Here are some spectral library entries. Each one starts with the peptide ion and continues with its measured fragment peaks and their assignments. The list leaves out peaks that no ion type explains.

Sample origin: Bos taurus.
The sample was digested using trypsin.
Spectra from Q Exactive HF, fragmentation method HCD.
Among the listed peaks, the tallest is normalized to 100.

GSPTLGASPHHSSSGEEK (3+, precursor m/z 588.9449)
110.071|22% H immonium
117.065|12% a2
129.101|21% y1-H2O
145.060|11% b2
147.112|17% y1
216.099|12% GAS internal
258.145|24% y2-H2O
276.157|27% y2
325.152|17% b4-H2O
430.688|15% y8++
438.233|13% b5-H2O
499.220|17% y9++
540.923|41% y16+++
547.750|39% y10++
626.781|10% y12++
646.281|17% y13-H2O++
655.291|100% y13++
711.833|89% y14++
723.314|46% y7
753.355|11% y15-H2O++
762.358|65% y15++
810.885|17% y16++
811.393|22% y16++ 13C
860.371|42% y8
1094.471|23% y10
1181.524|13% y11
Probability correct: 99%